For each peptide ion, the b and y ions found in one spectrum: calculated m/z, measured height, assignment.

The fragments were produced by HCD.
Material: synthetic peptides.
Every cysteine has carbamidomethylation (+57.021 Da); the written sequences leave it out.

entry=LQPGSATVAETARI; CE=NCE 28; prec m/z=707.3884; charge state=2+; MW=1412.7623
#	mz	Relative intensity	assignment
1	242.150	22	b2
2	288.203	1	y2
3	339.203	1	b3
4	359.240	1	y3
5	460.288	2	y4
6	483.256	1	b5
7	554.293	1	b6
8	586.817	100	y12²⁺
9	589.330	3	y5
10	655.341	1	b7
11	660.367	7	y6
12	754.409	1	b8
13	759.436	4	y7
14	860.484	5	y8
15	931.521	2	y9
16	1018.553	2	y10
17	1075.574	3	y11
18	1172.627	42	y12
END

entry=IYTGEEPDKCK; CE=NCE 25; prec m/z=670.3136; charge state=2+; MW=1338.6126
#	mz	Relative intensity	assignment
1	147.113	5	y1
2	277.155	46	b2
3	307.143	12	y2
4	378.202	14	b3
5	435.238	18	y3
6	453.205	1	y7²⁺
7	481.716	9	y8²⁺
8	532.240	100	y9²⁺
9	550.265	1	y4
10	564.266	4	b5
11	597.261	1	b10²⁺
12	613.772	59	y10²⁺
13	647.318	37	y5
14	693.309	11	b6
15	776.361	15	y6
16	905.389	12	b8
17	905.403	12	y7
18	962.425	34	y8
19	1033.484	2	b9
20	1063.472	87	y9
21	1193.514	5	b10
22	1226.536	7	y10
END

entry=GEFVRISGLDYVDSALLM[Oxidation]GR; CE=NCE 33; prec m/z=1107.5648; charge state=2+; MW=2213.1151
#	mz	Relative intensity	assignment
1	175.119	20	y1
2	187.071	3	b2
3	232.140	13	y2
4	334.140	21	b3
5	433.208	3	b4
6	589.309	15	b5
7	763.413	46	y7
8	769.878	3	b14²⁺
9	789.425	3	b7
10	959.531	7	b9
11	977.508	5	y9
12	1014.533	8	y18²⁺
13	1074.558	100	b10
14	1140.572	21	y10
15	1237.621	5	b11
16	1336.690	3	b12
17	1425.704	3	y13
18	1451.717	57	b13
19	1609.786	3	b15
END

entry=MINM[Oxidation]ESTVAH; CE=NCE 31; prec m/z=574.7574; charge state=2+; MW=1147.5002
#	mz	Relative intensity	assignment
1	156.077	83	y1
2	227.114	36	y2
3	245.132	47	b2
4	326.182	16	y3
5	359.175	20	b3
6	395.674	12	y7²⁺
7	427.230	14	y4
8	452.695	53	y8²⁺
9	506.210	7	b4
10	509.237	15	y9²⁺
11	514.262	47	y5
12	635.253	4	b5
13	643.305	42	y6
14	790.340	25	y7
15	904.383	100	y8
16	1017.467	8	y9
END

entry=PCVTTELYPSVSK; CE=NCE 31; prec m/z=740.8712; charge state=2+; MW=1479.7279
#	mz	Relative intensity	assignment
1	147.113	34	y1
2	234.145	27	y2
3	258.091	99	b2
4	333.213	8	y3
5	357.159	47	b3
6	458.207	14	b4
7	517.298	100	y5
8	680.361	30	y6
9	793.445	15	y7
10	801.381	18	b7
11	922.488	16	y8
12	964.444	12	b8
13	1023.536	27	y9
14	1124.583	40	y10
15	1223.652	29	y11
16	1383.682	10	y12
END

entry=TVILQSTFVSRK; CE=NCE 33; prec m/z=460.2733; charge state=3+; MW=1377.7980
#	mz	Relative intensity	assignment
1	147.113	9	y1
2	201.123	69	b2
3	245.161	2	y4²⁺
4	303.214	4	y2
5	314.207	13	b3
6	318.695	6	y5²⁺
7	369.219	3	y6²⁺
8	390.246	30	y3
9	412.735	7	y7²⁺
10	427.292	4	b4
11	476.764	26	y8²⁺
12	489.314	38	y4
13	533.306	42	y9²⁺
14	589.848	31	y10²⁺
15	636.383	46	y5
16	639.382	2	y11²⁺
17	737.430	36	y6
18	824.462	100	y7
19	952.521	61	y8
20	1065.605	12	y9
END

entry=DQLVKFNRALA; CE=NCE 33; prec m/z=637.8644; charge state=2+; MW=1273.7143
#	mz	Relative intensity	assignment
1	203.139	1	y2
2	244.093	100	b2
3	274.176	1	y3
4	357.177	38	b3
5	410.245	8	y7²⁺
6	423.229	1	b7²⁺
7	430.277	2	y4
8	456.245	3	b4
9	459.780	4	y8²⁺
10	501.280	3	b8²⁺
11	516.322	5	y9²⁺
12	536.799	2	b9²⁺
13	544.320	6	y5
14	580.351	4	y10²⁺
15	584.340	1	b5
16	593.341	2	b10²⁺
17	691.389	18	y6
18	819.484	24	y7
19	845.452	1	b7
20	918.552	14	y8
21	1001.553	1	b8
22	1031.636	5	y9
23	1072.590	1	b9
END

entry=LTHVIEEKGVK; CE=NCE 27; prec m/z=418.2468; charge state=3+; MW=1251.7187
#	mz	Relative intensity	assignment
1	147.113	10	y1
2	152.105	2	y3²⁺
3	215.139	16	b2
4	216.152	2	y4²⁺
5	246.181	1	y2
6	280.674	16	y5²⁺
7	282.679	1	b5²⁺
8	303.203	10	y3
9	345.195	2	y6²⁺
10	347.200	26	b6²⁺
11	352.198	10	b3
12	401.737	9	y7²⁺
13	431.298	6	y4
14	451.266	28	b4
15	451.271	28	y8²⁺
16	475.769	1	b8²⁺
17	504.280	4	b9²⁺
18	519.801	100	y9²⁺
19	553.814	4	b10²⁺
20	560.340	7	y5
21	564.350	6	b5
22	570.325	65	y10²⁺
23	689.383	11	y6
24	693.393	9	b6
25	802.467	16	y7
26	822.436	3	b7
27	901.535	10	y8
END

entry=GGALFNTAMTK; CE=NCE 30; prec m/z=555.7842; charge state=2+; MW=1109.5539
#	mz	Relative intensity	assignment
1	115.050	3	b2
2	147.113	5	y1
3	186.087	37	b3
4	248.160	12	y2
5	299.171	12	b4
6	379.201	11	y3
7	406.702	1	y7²⁺
8	446.240	3	b5
9	450.238	9	y4
10	463.244	4	y8²⁺
11	551.286	12	y5
12	665.329	48	y6
13	812.397	100	y7
14	925.481	17	y8
15	996.518	2	y9
END

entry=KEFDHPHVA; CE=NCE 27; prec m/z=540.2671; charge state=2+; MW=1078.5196
#	mz	Relative intensity	assignment
1	189.123	9	y2
2	258.145	5	b2
3	326.182	20	y3
4	405.213	5	b3
5	423.235	55	y4
6	446.209	59	b7²⁺
7	476.220	8	y8²⁺
8	495.743	100	b8²⁺
9	520.240	34	b4
10	560.294	20	y5
11	657.299	52	b5
12	675.321	8	y6
13	822.389	31	y7
14	951.432	26	y8
END

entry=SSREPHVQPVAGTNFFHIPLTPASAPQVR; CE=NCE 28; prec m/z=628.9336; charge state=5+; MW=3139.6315
#	mz	Relative intensity	assignment
1	175.119	12	y1
2	250.153	24	y4²⁺
3	347.667	11	b6²⁺
4	397.201	12	b7²⁺
5	402.246	5	y3
6	413.233	39	y8²⁺
7	460.215	12	b4
8	461.230	50	b8²⁺
9	499.299	100	y4
10	509.757	5	b9²⁺
11	559.291	15	b10²⁺
12	570.336	17	y5
13	594.810	13	b11²⁺
14	623.320	10	b12²⁺
15	631.311	59	b17³⁺
16	657.368	71	y6
17	669.006	57	b18³⁺
18	673.844	6	b13²⁺
19	675.362	6	y19³⁺
20	694.327	13	b6
21	701.357	11	b19³⁺
22	728.405	33	y7
23	730.866	15	b14²⁺
24	739.052	24	b20³⁺
25	740.736	4	y21³⁺
26	772.734	19	b21³⁺
27	793.395	19	b7
28	804.400	17	b15²⁺
29	825.458	30	y8
30	877.934	22	b16²⁺
31	894.482	9	y25³⁺
32	921.454	19	b8
33	946.464	20	b17²⁺
34	1003.006	25	b18²⁺
END

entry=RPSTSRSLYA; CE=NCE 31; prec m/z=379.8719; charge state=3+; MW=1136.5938
#	mz	Relative intensity	assignment
1	253.118	9	y2
2	254.161	9	b2
3	343.191	48	b6²⁺
4	386.707	100	b7²⁺
5	443.249	34	b8²⁺
6	524.780	8	b9²⁺
7	529.273	8	b5
8	885.490	6	b8
END

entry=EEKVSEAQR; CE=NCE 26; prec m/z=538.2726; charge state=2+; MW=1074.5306
#	mz	Relative intensity	assignment
1	175.119	16	y1
2	374.215	13	y3
3	409.230	68	y7²⁺
4	473.751	52	y8²⁺
5	486.256	18	b4
6	590.289	100	y5
7	689.358	79	y6
END

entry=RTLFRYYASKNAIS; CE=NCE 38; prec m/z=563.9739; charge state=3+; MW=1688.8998
#	mz	Relative intensity	assignment
1	106.050	6	y1
2	219.134	13	y2
3	258.156	2	b2
4	310.174	4	y6²⁺
5	337.708	17	b5²⁺
6	371.240	8	b3
7	419.240	3	b6²⁺
8	500.772	8	b7²⁺
9	518.309	6	b4
10	536.290	21	b8²⁺
11	579.806	70	b9²⁺
12	619.341	3	y6
13	643.854	100	b10²⁺
14	700.875	76	b11²⁺
15	736.394	38	b12²⁺
16	1071.573	2	b8
17	1158.605	3	b9
END